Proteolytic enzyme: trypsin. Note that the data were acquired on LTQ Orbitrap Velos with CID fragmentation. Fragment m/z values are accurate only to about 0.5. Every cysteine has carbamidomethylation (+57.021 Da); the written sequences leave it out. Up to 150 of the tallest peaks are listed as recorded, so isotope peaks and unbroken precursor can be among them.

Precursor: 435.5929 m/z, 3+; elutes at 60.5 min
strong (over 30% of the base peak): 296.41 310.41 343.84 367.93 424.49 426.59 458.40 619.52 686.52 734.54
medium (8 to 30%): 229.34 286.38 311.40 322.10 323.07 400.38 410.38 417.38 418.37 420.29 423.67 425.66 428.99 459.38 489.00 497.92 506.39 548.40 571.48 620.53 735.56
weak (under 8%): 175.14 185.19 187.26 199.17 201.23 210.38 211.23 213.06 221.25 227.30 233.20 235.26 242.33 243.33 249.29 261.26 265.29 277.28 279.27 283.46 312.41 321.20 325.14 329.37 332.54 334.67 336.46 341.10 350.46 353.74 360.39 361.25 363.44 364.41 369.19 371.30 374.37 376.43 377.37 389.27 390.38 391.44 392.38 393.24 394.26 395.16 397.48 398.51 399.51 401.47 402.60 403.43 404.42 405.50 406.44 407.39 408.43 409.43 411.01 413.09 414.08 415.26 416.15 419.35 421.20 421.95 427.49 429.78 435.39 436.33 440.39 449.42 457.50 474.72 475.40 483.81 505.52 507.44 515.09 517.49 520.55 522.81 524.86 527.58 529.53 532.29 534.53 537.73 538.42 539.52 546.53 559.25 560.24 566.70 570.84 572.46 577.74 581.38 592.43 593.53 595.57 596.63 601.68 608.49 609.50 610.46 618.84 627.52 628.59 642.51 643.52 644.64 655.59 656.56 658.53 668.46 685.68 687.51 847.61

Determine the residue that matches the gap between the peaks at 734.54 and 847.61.
The two peaks differ by 113.07; this matches leucine or isoleucine (L/I), residue mass 113.08.

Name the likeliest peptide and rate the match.
#1 VHLVGIDIFTGK[Label:13C(6)]	0.99

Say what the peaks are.
| m/z | ion |
|---|---|
| 286.38 | y(5)++ |
| 310.41 | b(6)++ |
| 343.84 | y(6)++ |
| 367.93 | b(7)++ |
| 400.38 | y(7)++ |
| 424.49 | b(8)++ |
| 428.99 | y(8)++ |
| 449.42 | b(4) |
| 458.40 | y(4) |
| 459.38 | y(4) 13C |
| 489.00 | b(9)-H2O++ |
| 497.92 | b(9)++ |
| 506.39 | b(5) |
| 507.44 | b(5) 13C |
| 548.40 | b(10)++ |
| 571.48 | y(5) |
| 572.46 | y(5) 13C |
| 619.52 | b(6) |
| 620.53 | b(6) 13C |
| 686.52 | y(6) |
| 687.51 | y(6) 13C |
| 734.54 | b(7) |
| 735.56 | b(7) 13C |
| 847.61 | b(8) |

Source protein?
Eukaryotic translation initiation factor 5A-1 (EIF5A, P63241), residues 56 to 67; it is shared, with other genes numbering 2.

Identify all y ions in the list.
y4, y5, y6, y7 and y8.

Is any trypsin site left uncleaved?
No site was missed.